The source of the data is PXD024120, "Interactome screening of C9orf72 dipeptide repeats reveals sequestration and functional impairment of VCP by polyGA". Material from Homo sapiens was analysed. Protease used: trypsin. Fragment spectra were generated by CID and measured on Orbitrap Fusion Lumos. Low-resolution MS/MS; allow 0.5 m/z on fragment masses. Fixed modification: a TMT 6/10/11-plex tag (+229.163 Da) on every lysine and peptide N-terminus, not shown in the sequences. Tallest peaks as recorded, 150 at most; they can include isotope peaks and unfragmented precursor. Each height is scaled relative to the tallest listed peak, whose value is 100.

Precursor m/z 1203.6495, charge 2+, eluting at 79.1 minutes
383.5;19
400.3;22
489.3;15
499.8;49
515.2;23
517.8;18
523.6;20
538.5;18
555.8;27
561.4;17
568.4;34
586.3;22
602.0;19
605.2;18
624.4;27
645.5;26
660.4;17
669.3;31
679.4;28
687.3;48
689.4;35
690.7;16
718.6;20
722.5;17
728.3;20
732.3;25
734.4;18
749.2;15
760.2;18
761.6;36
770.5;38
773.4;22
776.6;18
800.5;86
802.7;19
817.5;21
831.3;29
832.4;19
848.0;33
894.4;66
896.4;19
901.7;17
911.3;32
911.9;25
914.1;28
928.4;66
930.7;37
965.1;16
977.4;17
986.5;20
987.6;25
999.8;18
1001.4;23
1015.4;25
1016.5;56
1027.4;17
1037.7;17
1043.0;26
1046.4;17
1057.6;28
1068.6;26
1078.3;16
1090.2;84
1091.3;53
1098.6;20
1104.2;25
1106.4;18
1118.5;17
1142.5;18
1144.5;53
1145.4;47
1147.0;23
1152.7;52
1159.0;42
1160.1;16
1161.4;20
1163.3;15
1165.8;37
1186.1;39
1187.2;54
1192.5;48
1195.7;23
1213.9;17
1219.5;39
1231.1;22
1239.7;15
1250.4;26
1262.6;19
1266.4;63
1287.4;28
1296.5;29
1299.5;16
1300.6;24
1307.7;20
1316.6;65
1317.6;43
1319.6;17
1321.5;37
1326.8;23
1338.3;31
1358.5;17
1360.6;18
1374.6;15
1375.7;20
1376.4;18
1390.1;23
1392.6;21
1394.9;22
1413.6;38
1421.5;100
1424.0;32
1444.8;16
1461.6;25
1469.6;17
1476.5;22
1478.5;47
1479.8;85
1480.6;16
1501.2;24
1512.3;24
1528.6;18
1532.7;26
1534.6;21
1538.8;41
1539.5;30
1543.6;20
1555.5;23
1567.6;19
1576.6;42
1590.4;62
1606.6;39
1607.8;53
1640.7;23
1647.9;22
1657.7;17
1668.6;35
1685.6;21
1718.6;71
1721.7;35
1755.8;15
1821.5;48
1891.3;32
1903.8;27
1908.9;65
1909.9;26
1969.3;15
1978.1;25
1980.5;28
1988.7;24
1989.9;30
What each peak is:
489.3	y5
689.4	y7 +TV
760.2	y8 +A
831.3	y9 +A
1090.2	y11 +QM
1219.5	y12 +E
1478.5	y15 +SAT
1606.6	y16 +Q
400.3	b2 +GL
586.3	b4 +VS
687.3	b5 +T
800.5	b6 +L
928.4	b7 +Q
1015.4	b8 +S
1316.6	b11 +ATE
1444.8	b12 +Q
1374.6	y14-NH3
1461.6	y15-NH3
669.3	b5-H2O
1068.6	b9-H2O
911.3	y18²⁺ or b7-NH3
832.4	y9 M+1
1091.3	y11 M+1
1317.6	b11 M+1
Match: GLVSTLQSATEQMAATVAGSVR - 0.99
Modified residues: only the fixed ones
Formula: C98[13C]4H177N28[15N]O35S
Theoretical neutral mass: 2405.2787 Da
Bonds covered: 13 of 21
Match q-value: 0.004
From protein: Enhancer of mRNA-decapping protein 4 (EDC4, Q6P2E9)
Taxon: Homo sapiens
Residues the ladder does not order: G1-L2, V3-S4, A9-T10, T16-V17, A18-R22